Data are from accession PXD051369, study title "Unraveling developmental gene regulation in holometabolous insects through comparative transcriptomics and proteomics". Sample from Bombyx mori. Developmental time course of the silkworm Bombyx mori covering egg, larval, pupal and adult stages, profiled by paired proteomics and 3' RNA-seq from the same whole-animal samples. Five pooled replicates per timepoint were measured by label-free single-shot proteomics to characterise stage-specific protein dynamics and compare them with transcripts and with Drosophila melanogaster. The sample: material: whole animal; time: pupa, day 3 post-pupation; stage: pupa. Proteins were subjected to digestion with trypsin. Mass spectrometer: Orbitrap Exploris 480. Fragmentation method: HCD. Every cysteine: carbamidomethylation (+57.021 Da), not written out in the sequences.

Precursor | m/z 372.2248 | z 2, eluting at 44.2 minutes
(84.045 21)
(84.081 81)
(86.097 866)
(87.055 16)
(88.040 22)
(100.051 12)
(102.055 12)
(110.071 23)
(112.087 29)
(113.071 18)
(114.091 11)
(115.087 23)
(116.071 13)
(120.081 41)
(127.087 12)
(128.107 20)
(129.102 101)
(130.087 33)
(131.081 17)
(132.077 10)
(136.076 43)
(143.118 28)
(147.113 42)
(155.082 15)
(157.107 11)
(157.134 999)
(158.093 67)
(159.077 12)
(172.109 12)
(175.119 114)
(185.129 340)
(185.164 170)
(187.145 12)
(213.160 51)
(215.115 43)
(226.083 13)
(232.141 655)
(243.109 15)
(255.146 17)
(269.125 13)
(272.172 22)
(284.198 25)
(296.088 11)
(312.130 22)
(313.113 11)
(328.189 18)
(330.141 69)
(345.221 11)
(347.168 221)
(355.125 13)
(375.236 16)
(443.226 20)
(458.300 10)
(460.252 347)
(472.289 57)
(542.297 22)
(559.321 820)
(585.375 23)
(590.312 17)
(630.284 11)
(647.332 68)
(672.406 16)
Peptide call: AIVIDGR
Confidence: 50%
Other possibilities: ALVLDGR, probability 50%
Mass alone cannot separate the I and L versions.
Observed mass: 742.435 Da
Matched peaks for the first candidate: 157.13 (a2) | 86.10 (Imm-L/I) | 559.32 (y5) | 232.14 (y2) | 460.25 (y4) | 185.13 (b2) | 347.17 (y3) | 185.16 (internal IV-CO) | 175.12 (y1) | 330.14 (y3-NH3) | 158.09 (y1-NH3) | 213.16 (internal IV) | 215.12 (y2-NH3) | 112.09 (Imm-R-NH3) | 284.20 (b3) | 542.30 (y5-NH3) | 88.04 (Imm-D) | 443.23 (y4-NH3) | 328.19 (y6-NH3++) | 672.41 (y6) | 157.11 (y1-H2O)